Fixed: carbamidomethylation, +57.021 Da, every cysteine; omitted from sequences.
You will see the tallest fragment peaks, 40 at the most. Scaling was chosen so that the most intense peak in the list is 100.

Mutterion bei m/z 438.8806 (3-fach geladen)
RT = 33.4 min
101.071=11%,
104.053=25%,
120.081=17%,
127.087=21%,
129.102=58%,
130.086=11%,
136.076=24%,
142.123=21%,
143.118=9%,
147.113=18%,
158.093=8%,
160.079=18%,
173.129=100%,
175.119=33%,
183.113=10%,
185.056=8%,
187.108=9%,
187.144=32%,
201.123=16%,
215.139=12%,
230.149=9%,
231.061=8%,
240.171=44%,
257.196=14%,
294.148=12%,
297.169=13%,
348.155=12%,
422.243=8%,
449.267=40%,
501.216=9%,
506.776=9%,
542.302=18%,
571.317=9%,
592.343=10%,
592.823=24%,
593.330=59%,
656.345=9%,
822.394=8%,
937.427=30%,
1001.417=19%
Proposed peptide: ITVDDDSFKM(ox)K 0.99
Modified residues: oxidation on M10; Calculated monoisotopic mass: 1313.6173 Da; Precursor error: +2.0 ppm; Share of listed intensity explained: 35%; Backbone bonds with an ion: 6 of 10; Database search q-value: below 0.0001; Residues whose order the peaks leave open: I1-T2, S7-F8
Assignments: 104.053: Imm-M | 120.081: Imm-F | 129.102: y1-18 | 130.086: y1-17 | 147.113: y1 | 187.144: a2 | 215.139: b2 | 230.149: y2-64 | 294.148: y2 | 422.243: y3 | 501.216: y8^2 | 592.343: y5-64 | 656.345: y5 | 822.394: y7-64 | 937.427: y8-64 | 1001.417: y8

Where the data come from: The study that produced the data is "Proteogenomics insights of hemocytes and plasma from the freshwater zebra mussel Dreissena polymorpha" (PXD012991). Species: Dreissena polymorpha. The protease here was trypsin. The mass spectrometer used for acquisition was Q Exactive.